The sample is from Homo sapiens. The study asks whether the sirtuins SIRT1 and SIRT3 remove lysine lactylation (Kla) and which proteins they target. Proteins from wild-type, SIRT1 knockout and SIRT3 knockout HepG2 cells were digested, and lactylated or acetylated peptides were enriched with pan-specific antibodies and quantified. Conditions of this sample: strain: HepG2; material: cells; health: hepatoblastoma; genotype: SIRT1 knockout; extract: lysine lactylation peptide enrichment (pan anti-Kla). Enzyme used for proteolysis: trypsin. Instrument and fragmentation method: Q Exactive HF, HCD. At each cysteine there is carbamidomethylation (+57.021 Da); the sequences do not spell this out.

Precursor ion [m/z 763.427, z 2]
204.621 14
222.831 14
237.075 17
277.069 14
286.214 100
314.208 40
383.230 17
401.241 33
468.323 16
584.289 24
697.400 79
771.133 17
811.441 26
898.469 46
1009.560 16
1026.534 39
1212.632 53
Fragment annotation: 697.400 = y6, 811.441 = y7 +N, 898.469 = y8 +S, 1026.534 = y9 +Q, 1212.632 = y11 +SV, 314.208 = b2 +K[Lactyl]L, 401.241 = b3 +S, 383.230 = b3-H2O, 286.214 = a2
Shortlist:
1. K[Lactyl]LSVQSNPSPQLR: probable
Calculated mass: 1524.8260 Da
Explained intensity: 77%
Cleavages seen: 6 of 12
Precursor neutral mass: 1524.839 Da
Stretches of unproven order: K1-L2, P8-R13